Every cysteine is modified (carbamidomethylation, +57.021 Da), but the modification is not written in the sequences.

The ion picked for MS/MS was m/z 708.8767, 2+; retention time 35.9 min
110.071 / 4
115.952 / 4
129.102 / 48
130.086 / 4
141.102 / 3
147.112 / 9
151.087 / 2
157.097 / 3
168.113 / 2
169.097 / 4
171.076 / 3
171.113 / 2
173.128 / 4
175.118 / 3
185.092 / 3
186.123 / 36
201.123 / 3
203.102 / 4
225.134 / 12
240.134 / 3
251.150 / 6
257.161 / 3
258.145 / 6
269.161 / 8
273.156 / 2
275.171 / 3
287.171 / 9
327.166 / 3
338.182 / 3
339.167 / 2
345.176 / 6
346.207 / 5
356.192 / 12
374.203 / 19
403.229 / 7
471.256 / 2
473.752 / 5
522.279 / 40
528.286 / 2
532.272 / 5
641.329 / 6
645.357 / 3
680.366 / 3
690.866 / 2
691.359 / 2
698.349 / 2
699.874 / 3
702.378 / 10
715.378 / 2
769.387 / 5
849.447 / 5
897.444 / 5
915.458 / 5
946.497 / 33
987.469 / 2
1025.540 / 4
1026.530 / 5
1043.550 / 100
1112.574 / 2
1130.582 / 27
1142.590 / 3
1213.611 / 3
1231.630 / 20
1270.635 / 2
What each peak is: 147.112 is y1 +K; 275.171 is y2 +Q; 346.207 is y3 +A; 403.229 is y4 +G; 532.272 is y5 +E; 645.357 is y6 +L; 702.378 is y7 +G; 849.447 is y8 +F; 946.497 is y9 +P; 473.752 is y9^2; 1043.550 is y10 +P; 522.279 is y10^2; 1130.582 is y11 +S; 1231.630 is y12 +T; 680.366 is y13^2 +K; 186.123 is b2 +GK; 287.171 is b3 +T; 374.203 is b4 +S; 471.256 is b5 +P; 715.378 is b7 +PF; 1142.590 is b12; 1270.635 is b13 +Q; 129.102 is y1-18; 130.086 is y1-17; 257.161 is y2-18; 258.145 is y2-17; 1025.540 is y10-18; 1026.530 is y10-17; 1112.574 is y11-18; 1213.611 is y12-18; 168.113 is b2-18; 169.097 is b2-17; 269.161 is b3-18; 356.192 is b4-18; 698.349 is b7-17; 699.874 is prec-18^2; 157.097 is int(SP-28); 171.113 is int(GL); 185.092 is int(SP); 641.329 is int(PPFGLE)
Rank 1: GKTSPPFGLEGAQK, 99%
Modifications: none
Molecular formula: C63H101N17O20
Monoisotopic mass: 1415.7409 Da
Cleavages seen: 13 of 13
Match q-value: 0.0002
Order taken from the database: none

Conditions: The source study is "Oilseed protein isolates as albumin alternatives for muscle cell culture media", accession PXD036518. The study tests bulk oilseed protein isolates from rapeseed, cottonseed and soybean as cheap replacements for recombinant albumin in serum-free media for bovine muscle stem cells. The isolates were characterized by shotgun proteomics to relate their protein composition to their function in culture. Recorded for this sample: organism: Brassica napus; material: rapeseed protein isolate; extract: alkaline extraction, acid precipitation, soluble at pH 7.2, ultrafiltration 3 kDa. The proteins had been digested by trypsin. Mass spectrometer Orbitrap Exploris 480, fragmentation HCD.